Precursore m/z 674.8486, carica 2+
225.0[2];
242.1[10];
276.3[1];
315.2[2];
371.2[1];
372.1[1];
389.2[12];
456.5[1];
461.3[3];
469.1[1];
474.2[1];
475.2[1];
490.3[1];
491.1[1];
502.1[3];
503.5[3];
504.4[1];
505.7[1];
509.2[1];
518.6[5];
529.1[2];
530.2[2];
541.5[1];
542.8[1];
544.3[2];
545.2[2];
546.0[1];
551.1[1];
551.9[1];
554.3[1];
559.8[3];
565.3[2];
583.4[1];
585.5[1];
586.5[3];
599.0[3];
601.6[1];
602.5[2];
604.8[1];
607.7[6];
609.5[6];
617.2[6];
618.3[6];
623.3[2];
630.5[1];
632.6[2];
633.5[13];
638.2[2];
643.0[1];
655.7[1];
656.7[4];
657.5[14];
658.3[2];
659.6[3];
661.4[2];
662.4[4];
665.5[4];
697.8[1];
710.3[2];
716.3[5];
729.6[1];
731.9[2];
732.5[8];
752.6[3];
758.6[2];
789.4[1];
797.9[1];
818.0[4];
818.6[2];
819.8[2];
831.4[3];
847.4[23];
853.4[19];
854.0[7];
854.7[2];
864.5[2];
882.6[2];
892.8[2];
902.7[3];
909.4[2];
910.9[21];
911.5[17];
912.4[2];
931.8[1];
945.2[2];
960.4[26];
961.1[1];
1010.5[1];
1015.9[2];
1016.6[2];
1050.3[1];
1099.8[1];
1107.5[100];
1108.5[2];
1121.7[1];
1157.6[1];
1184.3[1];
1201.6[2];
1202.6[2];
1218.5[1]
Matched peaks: 461.3 is y4 | 633.5 is y6 | 732.5 is y7 | 847.4 is y8 | 960.4 is y9 | 1107.5 is y10 | 618.3 is y11++ | 242.1 is b2 | 389.2 is b3 | 502.1 is b4 | 617.2 is b5 | 716.3 is b6 | 831.4 is b7 | 1016.6 is b10 | 1202.6 is b11 | 1108.5 is y10 M+1
Best match: IQFLDVDGGAWK
Confidence: secure, 99%
Modified residues: none
Molecular formula: C63H93N15O18
Share of listed intensity explained: 49%
Bonds covered: 10 of 11
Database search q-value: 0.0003
Precursor neutral mass: 1347.683 Da
Order not shown by the fragments: G9-A10

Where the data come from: Origin (species): Oryza sativa. Shotgun proteogenomics of undifferentiated cultured rice cells to build a proteome database that maps peptides to the rice genome and finds novel gene features. Tryptic digests were analysed unfractionated or after strong cation exchange or isoelectric focusing fractionation. The sample: material: undifferentiated cultured cells; extract: tryptic digest. The digesting enzyme was trypsin. Source instrument: LTQ Orbitrap. Fragment m/z values are accurate only to about 0.5.